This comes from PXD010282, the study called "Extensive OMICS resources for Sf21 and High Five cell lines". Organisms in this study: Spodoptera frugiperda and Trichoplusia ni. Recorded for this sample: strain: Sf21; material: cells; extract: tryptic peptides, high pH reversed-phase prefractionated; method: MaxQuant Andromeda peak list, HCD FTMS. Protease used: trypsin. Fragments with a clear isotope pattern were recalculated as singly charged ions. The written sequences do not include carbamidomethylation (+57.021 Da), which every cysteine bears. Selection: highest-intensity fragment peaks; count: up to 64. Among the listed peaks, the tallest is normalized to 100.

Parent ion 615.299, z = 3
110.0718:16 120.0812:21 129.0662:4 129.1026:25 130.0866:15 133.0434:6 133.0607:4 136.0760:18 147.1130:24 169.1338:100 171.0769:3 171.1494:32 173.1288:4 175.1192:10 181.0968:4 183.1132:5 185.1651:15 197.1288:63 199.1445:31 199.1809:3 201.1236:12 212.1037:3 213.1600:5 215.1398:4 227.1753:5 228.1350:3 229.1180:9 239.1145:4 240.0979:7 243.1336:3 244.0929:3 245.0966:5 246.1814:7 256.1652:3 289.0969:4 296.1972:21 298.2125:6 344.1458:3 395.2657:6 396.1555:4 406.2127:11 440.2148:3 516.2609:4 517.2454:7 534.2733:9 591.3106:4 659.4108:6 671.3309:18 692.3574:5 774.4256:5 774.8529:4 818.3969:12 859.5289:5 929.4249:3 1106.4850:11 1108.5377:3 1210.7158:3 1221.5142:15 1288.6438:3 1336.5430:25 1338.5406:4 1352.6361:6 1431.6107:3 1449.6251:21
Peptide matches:
  PVVVIDDCQFHQCVK	near certain
PTMs: only the fixed ones; Formula: C80H126N22O24S2; Theoretical neutral mass: 1842.8757 Da; Explained intensity: 79%; Cleavages seen: 12 of 14; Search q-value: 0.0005; From protein: AP-2 complex subunit mu (LOC118268893, A0A2H1WBL6); Residues: 244-258; Organism: Spodoptera frugiperda; Observed mass: 1842.875 Da; Order not shown by the fragments: P1-V2, C8-Q9
Peak labels: 147.1130 (y1 +K), 246.1814 (y2 +V), 406.2127 (y3 +C), 534.2733 (y4 +Q), 671.3309 (y5 +H), 818.3969 (y6 +F), 1106.4850 (y8 +CQ), 1221.5142 (y9 +D), 1336.5430 (y10 +D), 1449.6251 (y11 +I), 774.8529 (y12(2+) +V), 197.1288 (b2 +PV), 296.1972 (b3 +V), 395.2657 (b4 +V), 129.1026 (y1-18), 130.0866 (y1-17), 516.2609 (y4-18), 517.2454 (y4-17), 929.4249 (y7-17), 1431.6107 (y11-18), 169.1338 (a2), 171.1494 (int. VV-28), 185.1651 (int. VI-28), 199.1445 (int. VV), 201.1236 (int. ID-28), 213.1600 (int. VI), 229.1180 (int. ID), 289.0969 (int. CQ), 298.2125 (int. VVV), 344.1458 (int. IDD), 110.0718 (imm. H), 120.0812 (imm. F), 133.0434 (imm. C(cam))